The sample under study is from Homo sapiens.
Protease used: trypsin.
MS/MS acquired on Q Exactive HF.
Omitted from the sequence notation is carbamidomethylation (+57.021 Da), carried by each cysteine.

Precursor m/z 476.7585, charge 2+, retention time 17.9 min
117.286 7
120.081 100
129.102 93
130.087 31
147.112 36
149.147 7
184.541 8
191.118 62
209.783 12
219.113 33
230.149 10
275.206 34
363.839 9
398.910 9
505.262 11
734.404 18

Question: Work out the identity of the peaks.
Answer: 147.11 y1 +K, 275.21 y2 +K, 505.26 y4 +DD, 734.40 y6 +TK, 219.11 b2 +FA, 129.10 y1-H2O, 130.09 y1-NH3, 191.12 a2, 230.15 internal-TK, 120.08 immonium F

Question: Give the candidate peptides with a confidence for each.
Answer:
* FATKDDKK (prob. 0.99)

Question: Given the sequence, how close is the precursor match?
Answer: theoretical_mz=476.7585; error=-0.1 ppm.

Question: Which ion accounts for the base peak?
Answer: It is immonium F at m/z 120.081: the immonium ion of phenylalanine.

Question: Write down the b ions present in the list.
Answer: b2.

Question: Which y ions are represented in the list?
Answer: y1, y2, y4 and y6.